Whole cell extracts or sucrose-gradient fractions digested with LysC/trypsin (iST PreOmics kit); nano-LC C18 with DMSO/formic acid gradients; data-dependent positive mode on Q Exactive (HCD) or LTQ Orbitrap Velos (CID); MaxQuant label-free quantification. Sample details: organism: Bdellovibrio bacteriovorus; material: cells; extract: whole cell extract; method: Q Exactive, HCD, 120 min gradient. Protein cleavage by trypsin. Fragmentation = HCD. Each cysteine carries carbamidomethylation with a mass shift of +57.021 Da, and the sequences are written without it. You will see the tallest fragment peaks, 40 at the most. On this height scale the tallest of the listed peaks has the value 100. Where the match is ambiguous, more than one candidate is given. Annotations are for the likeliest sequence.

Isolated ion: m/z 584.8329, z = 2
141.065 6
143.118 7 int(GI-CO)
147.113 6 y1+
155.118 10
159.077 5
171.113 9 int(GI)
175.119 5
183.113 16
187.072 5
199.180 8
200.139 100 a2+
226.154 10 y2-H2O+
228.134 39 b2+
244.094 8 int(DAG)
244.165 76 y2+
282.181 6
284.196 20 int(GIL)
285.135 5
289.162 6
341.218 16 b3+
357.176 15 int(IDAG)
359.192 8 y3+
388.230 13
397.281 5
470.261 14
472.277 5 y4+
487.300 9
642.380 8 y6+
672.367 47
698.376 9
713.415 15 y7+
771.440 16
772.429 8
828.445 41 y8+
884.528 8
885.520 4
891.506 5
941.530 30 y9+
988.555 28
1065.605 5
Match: NLIDAGILDPK
How sure: 0.99
Runners-up: n/a
Formula: C52H89N13O17 | Calculated mass: 1167.6499 Da | Mass error: +1.1 ppm | Explained intensity: 63% | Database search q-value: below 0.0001 | Organism: Bdellovibrio bacteriovorus | Residues the ladder does not order: N1-L2, G6-I7
Probable co-eluting peptide: ADYEFHPGFSLVVGGR (3+), giving y1+ 175.119, b2+ 187.072, y3+ 289.162, y4+ 388.230, y5+ 487.300, y9+ 891.506, y10+ 988.555